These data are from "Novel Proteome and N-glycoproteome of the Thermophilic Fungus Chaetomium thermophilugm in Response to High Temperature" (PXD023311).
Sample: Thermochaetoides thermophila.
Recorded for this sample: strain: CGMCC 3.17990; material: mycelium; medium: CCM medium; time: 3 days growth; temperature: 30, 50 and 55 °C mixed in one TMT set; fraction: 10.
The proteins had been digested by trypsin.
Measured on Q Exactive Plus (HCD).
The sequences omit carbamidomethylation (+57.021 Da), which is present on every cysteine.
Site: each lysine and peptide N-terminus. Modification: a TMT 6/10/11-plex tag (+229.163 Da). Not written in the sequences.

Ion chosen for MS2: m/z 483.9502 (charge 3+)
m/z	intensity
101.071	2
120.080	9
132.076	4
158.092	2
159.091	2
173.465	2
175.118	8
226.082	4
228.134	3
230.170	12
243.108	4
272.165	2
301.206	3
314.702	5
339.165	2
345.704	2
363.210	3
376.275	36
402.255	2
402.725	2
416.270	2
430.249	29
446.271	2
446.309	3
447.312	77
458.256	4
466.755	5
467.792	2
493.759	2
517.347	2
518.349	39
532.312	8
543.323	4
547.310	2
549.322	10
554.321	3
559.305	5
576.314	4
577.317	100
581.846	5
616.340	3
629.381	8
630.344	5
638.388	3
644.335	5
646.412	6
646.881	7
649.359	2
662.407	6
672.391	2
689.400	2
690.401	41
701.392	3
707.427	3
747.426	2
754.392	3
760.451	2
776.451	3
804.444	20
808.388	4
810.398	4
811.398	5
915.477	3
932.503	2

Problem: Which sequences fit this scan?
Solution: AEFLNQAAK, 90%

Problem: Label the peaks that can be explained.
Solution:
577.317,b(3)
447.312,y(2)
690.401,b(4)
518.349,y(3)
376.275,y(1)
430.249,b(2)
804.444,b(5)
230.170,intact tag
549.322,a(3)
120.080,imm. F
629.381,y(4)-NH3
662.407,a(4)
646.412,y(4)
559.305,b(3)-H2O
243.108,int. NQ
301.206,b(1)
228.134,int. LN
915.477,b(6)-NH3
776.451,a(5)
760.451,y(5)
672.391,b(4)-H2O
402.255,a(2)
932.503,b(6)
101.071,imm. Q

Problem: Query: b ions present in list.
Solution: b1, b2, b3, b4, b5 and b6.

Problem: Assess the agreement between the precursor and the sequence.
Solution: Compared with the calculated m/z (483.9537), the error amounts to -7.3 ppm.